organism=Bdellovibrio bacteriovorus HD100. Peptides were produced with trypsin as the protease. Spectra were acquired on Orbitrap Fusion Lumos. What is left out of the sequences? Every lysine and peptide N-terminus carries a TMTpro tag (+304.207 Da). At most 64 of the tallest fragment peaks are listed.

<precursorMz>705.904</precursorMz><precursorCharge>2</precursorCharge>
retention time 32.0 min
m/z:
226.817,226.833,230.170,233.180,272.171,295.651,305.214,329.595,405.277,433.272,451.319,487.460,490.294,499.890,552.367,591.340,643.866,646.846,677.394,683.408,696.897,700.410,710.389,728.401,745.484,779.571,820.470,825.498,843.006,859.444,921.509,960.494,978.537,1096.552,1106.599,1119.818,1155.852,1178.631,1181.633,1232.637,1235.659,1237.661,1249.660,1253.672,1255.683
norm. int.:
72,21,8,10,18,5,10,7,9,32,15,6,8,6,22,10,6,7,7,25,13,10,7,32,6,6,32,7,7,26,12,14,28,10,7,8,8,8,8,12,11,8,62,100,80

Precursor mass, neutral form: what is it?
The expression (m/z − 1.00728) × 2 evaluates to 1409.793 Da.

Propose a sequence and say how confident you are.
QGTHMTK, 0.99

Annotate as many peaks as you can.
305.214 [intact tag], 405.277 [a1], 433.272 [b1], 451.319 [y1], 490.294 [b2], 552.367 [y2], 591.340 [b3], 683.408 [y3], 696.897 [precursor-18^2], 700.410 [a4], 710.389 [b4-18], 728.401 [b4], 820.470 [y4], 859.444 [b5], 921.509 [y5], 960.494 [b6], 978.537 [y6]

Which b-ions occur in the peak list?
b1, b2, b3, b4, b5 and b6.

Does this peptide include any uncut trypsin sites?
Missed cleavages: none.